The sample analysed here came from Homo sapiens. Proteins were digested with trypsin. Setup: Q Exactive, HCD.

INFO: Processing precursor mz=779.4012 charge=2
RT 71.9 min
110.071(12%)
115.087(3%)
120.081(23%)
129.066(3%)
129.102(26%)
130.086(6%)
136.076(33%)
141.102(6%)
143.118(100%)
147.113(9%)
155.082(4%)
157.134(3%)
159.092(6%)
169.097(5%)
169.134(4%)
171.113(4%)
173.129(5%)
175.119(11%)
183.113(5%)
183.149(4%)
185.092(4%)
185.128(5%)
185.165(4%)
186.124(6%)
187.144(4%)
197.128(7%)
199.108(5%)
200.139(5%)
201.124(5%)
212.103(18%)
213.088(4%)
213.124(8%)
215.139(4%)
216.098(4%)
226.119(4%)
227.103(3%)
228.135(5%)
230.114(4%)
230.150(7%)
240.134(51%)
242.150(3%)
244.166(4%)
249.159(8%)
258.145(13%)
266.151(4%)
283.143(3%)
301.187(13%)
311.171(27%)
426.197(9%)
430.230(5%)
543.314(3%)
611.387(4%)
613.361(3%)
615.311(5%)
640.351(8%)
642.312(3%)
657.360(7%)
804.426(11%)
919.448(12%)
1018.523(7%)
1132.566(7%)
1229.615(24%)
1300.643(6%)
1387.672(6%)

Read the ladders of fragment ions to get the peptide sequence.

The 2+ precursor at m/z 779.4012 corresponds to a neutral mass of 1556.788 Da.

y ions in order from the C-terminus, measured from water plus a proton (19.018):
y1 147.113: +128.095 = K
y2 244.166: +97.053 = P
y3 301.187: +57.021 = G
y4 430.230: +129.043 = E
y5 543.314: +113.084 = L/I
y6 657.360: +114.046 = N
y7 804.426: +147.066 = F
y8 919.448: +115.022 = D
y9 1018.523: +99.075 = V
y10 1132.566: +114.043 = N
y11 1229.615: +97.049 = P
y12 1300.643: +71.028 = A
From the end of the y ladder to the whole peptide (MH+): 257.15 = a gap, perhaps E + K, or R + T

Series: b; read from: N-terminus; start: a proton (1.007):
b1 171.113: +170.106 = L/I with the terminal +57.02
b2 258.145: +87.032 = S

The matching peptide is [+57.0215]-ISAPNVDFNLEGPK; 1556.783 Da is its calculated mass. Note that the steps do not separate L from I.

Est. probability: 90%
Peaks accounted for: 147.113 = y_1; 244.166 = y_2; 301.187 = y_3; 430.230 = y_4; 543.314 = y_5; 657.360 = y_6; 804.426 = y_7; 919.448 = y_8; 1018.523 = y_9; 1132.566 = y_10; 1229.615 = y_11; 615.311 = y_11^2+; 1300.643 = y_12; 171.113 = b_1; 258.145 = b_2; 129.102 = y_1-H2O; 130.086 = y_1-NH3; 642.312 = y_12-NH3^2+; 240.134 = b_2-H2O; 311.171 = b_3-H2O; 143.118 = a_1; 230.150 = a_2; 141.102 = int AP-CO; 155.082 = int GP; 169.097 = int AP; 200.139 = int NL-CO; 212.103 = int PN; 228.135 = int NL; 283.143 = int APN; 426.197 = int PNVD; 120.081 = immonium F